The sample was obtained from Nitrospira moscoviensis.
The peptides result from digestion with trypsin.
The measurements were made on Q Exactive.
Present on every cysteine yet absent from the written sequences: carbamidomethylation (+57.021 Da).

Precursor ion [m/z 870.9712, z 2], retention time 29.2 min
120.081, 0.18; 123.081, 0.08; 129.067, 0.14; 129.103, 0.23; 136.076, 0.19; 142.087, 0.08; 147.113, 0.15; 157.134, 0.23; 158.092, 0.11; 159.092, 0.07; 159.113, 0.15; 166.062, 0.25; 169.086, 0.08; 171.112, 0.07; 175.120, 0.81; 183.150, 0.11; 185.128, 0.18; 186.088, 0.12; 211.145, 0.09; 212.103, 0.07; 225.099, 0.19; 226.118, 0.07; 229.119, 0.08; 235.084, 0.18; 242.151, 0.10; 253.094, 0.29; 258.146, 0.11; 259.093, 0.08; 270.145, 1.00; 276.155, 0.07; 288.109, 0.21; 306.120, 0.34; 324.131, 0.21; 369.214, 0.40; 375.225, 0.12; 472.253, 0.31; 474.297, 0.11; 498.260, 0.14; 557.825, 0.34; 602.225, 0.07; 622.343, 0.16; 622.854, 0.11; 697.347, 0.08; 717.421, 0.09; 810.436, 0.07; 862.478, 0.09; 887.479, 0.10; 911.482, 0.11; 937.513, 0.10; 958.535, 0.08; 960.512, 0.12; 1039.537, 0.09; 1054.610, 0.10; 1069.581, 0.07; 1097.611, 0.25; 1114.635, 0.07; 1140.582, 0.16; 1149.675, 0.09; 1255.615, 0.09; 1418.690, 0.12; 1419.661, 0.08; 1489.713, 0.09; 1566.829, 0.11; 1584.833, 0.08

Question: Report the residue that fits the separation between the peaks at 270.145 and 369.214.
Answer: Gap of 99.069 observed, consistent with residue mass 99.068 for valine (V).

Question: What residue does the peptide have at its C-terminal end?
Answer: R = arginine.

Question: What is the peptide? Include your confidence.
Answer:
#1 [Formyl]-IQVEEPIYIRPAER (90%)

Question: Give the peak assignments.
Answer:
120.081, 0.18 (?); 123.081, 0.08 (?); 129.067, 0.14 (?); 129.103, 0.23 (?); 136.076, 0.19 (Imm-Y); 142.087, 0.08 (b1); 147.113, 0.15 (?); 157.134, 0.23 (?); 158.092, 0.11 (y1-NH3); 159.092, 0.07 (?); 159.113, 0.15 (?); 166.062, 0.25 (?); 169.086, 0.08 (?); 171.112, 0.07 (?); 175.120, 0.81 (y1); 183.150, 0.11 (internal PI-CO); 185.128, 0.18 (?); 186.088, 0.12 (?); 211.145, 0.09 (internal PI); 212.103, 0.07 (?); 225.099, 0.19 (?); 226.118, 0.07 (?); 229.119, 0.08 (internal VE); 235.084, 0.18 (?); 242.151, 0.10 (a2); 253.094, 0.29 (?); 258.146, 0.11 (?); 259.093, 0.08 (internal EE); 270.145, 1.00 (b2); 276.155, 0.07 (?); 288.109, 0.21 (?); 306.120, 0.34 (?); 324.131, 0.21 (?); 369.214, 0.40 (b3); 375.225, 0.12 (?); 472.253, 0.31 (y4); 474.297, 0.11 (?); 498.260, 0.14 (b4); 557.825, 0.34 (y9++); 602.225, 0.07 (?); 622.343, 0.16 (y10++); 622.854, 0.11 (?); 697.347, 0.08 (?); 717.421, 0.09 (?); 810.436, 0.07 (?); 862.478, 0.09 (?); 887.479, 0.10 (y7-NH3); 911.482, 0.11 (?); 937.513, 0.10 (?); 958.535, 0.08 (?); 960.512, 0.12 (?); 1039.537, 0.09 (?); 1054.610, 0.10 (?); 1069.581, 0.07 (?); 1097.611, 0.25 (y9-NH3); 1114.635, 0.07 (y9); 1140.582, 0.16 (?); 1149.675, 0.09 (?); 1255.615, 0.09 (?); 1418.690, 0.12 (?); 1419.661, 0.08 (?); 1489.713, 0.09 (?); 1566.829, 0.11 (b13); 1584.833, 0.08 (?)

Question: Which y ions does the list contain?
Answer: y1, y4, y9 and y10.